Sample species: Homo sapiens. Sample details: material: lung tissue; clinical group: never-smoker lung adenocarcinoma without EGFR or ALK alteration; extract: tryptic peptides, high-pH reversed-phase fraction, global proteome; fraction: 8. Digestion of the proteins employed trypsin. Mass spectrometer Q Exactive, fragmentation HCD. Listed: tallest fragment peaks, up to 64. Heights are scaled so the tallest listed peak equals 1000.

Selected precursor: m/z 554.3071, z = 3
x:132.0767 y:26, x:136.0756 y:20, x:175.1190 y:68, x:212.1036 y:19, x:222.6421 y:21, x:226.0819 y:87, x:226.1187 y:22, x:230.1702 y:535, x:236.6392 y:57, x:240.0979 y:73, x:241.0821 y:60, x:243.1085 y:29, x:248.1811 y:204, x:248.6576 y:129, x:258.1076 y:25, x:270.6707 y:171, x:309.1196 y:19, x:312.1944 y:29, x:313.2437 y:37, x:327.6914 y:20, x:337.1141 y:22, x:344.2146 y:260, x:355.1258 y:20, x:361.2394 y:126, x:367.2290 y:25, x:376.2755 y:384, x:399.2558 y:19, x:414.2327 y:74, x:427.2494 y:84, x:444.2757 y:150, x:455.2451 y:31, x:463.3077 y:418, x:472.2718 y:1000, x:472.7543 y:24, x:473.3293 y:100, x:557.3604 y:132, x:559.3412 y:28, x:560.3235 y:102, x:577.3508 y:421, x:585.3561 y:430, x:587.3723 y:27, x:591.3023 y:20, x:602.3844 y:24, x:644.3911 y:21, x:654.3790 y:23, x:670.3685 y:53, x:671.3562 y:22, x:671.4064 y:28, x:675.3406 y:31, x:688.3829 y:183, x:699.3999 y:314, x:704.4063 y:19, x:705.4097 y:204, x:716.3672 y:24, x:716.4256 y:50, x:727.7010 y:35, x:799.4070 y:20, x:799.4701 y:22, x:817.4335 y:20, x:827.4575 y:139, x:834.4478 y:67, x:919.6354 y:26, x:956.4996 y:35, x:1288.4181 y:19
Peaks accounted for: 376.28 -> y1 | 463.31 -> y2 | 577.35 -> y3 | 705.41 -> y4 | 834.45 -> y5 | 344.21 -> b1 | 472.27 -> b2 | 585.36 -> b3 | 699.40 -> b4 | 827.46 -> b5 | 956.50 -> b6 | 559.34 -> y3-H2O | 560.32 -> y3-NH3 | 688.38 -> y4-NH3 | 817.43 -> y5-NH3 | 472.75 -> y6-H2O²⁺ | 455.25 -> b2-NH3 | 444.28 -> a2 | 557.36 -> a3 | 671.41 -> a4 | 240.10 -> internal QE-H2O | 243.11 -> internal NQ | 258.11 -> internal QE | 230.17 -> cleaved tag
Rank 1: [TMT6plex]-NQLNQEQNSK[TMT6plex]
Estimated confidence: high
Modified residues: a TMT 6/10/11-plex tag on the N-terminus and a TMT 6/10/11-plex tag on K10 | Elemental formula: C63[13C]8H119N19[15N]2O24 | Calculated mass: 1659.8946 Da | Intensity explained: 73% | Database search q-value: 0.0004 | Source protein: Apoptosis-stimulating of p53 protein 1 (PPP1R13B, Q96KQ4) | Position in protein: 279-288 | Organism: Homo sapiens | Neutral mass: 1659.899 Da | Order not shown by the fragments: none